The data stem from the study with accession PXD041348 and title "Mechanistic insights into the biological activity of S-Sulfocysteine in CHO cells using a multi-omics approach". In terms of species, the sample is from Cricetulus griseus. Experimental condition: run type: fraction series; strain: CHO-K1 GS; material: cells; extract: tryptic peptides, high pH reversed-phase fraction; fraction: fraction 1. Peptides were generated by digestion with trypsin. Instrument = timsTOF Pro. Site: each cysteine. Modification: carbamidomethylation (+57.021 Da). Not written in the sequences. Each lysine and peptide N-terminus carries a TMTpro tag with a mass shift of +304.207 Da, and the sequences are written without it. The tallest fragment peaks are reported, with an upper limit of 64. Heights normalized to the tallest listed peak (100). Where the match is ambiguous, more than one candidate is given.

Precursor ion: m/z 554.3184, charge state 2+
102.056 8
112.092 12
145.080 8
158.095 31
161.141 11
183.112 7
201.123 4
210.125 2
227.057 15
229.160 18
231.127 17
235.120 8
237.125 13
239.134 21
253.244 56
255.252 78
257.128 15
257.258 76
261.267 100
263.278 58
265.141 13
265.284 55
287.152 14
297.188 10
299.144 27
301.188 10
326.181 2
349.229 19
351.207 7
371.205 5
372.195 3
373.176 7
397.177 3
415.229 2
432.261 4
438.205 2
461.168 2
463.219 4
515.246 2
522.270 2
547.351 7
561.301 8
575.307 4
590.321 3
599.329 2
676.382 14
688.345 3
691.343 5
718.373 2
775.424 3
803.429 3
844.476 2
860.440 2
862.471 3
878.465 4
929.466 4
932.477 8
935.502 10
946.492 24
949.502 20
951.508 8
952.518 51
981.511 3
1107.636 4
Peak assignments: 102.056 -> imm(E); 158.095 -> y1-NH3; 415.229 -> y4-NH3; 432.261 -> y4; 547.351 -> b2; 561.301 -> y5; 676.382 -> b3; 844.476 -> b5-H2O; 862.471 -> b5; 1107.636 -> p
Possible identities: {"IEEVSAR": 0.90}
Elemental formula: C41[13C]7H83N11[15N]2O16
Calculated monoisotopic mass: 1106.6256 Da
Precursor error: -3.0 ppm
Cleavages seen: 3 of 6
Protein match: DNA ligase (Lig1, A0A8C2LMD6)
Protein positions: 311-317
Taxon: Cricetulus griseus
Measured neutral mass: 1106.622 Da
Order not fixed by the main ion series: I1-E2, V4-S5, A6-R7